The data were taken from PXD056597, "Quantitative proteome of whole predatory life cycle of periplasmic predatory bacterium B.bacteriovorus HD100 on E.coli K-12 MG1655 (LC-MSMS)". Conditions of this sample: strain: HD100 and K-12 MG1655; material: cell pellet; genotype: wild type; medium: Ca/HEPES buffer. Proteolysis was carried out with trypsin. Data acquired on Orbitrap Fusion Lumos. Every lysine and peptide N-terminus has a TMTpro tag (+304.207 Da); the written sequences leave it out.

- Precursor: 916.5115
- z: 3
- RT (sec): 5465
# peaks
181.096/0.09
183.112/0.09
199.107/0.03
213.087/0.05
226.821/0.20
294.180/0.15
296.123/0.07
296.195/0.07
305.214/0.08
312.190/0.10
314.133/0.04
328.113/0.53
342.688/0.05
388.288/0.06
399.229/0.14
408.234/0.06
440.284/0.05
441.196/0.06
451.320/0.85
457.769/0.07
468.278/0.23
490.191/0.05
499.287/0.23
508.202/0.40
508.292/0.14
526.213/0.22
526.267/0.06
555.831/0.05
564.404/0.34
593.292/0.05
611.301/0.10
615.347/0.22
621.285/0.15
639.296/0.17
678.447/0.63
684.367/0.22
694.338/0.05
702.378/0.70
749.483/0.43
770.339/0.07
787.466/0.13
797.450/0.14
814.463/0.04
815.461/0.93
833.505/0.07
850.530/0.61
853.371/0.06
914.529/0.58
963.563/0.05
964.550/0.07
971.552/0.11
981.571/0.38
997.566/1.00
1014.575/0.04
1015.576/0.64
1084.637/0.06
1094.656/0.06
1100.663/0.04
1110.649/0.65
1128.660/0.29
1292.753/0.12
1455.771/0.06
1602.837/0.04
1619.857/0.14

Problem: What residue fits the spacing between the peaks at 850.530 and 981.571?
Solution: Measured gap 131.041 versus residue mass 131.040: a match to methionine (M).

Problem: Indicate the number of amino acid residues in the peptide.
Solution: 19 residues long.

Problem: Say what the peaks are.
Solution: 181.096 [int PT-H2O], 199.107 [int PT], 213.087 [int PD], 294.180 [int TIP-H2O], 296.123 [int DPT-H2O], 305.214 [whole tag], 312.190 [int TIP], 314.133 [int DPT], 328.113 [int PDD], 440.284 [a1], 441.196 [int IPDD], 451.320 [y1], 468.278 [b1], 526.213 [int PDDPT], 564.404 [y2], 615.347 [b2], 639.296 [int PDDPTL], 678.447 [y3], 684.367 [b3-H2O], 702.378 [b3], 749.483 [y4], 787.466 [a4], 797.450 [b4-H2O], 815.461 [b4], 833.505 [y5-NH3], 850.530 [y5], 914.529 [b5], 963.563 [y6-H2O], 964.550 [y6-NH3], 981.571 [y6], 997.566 [b6-H2O], 1014.575 [y16-H2O++], 1015.576 [b6], 1094.656 [y7], 1100.663 [a7], 1110.649 [b7-H2O], 1128.660 [b7], 1292.753 [y9], 1455.771 [b10], 1602.837 [y12-NH3], 1619.857 [y12]

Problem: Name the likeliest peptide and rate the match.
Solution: YFSIVTIPDDPTLMTANLK [very strong]

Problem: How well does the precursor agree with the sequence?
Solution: With a calculated m/z of 916.5110, the error comes to +0.5 ppm.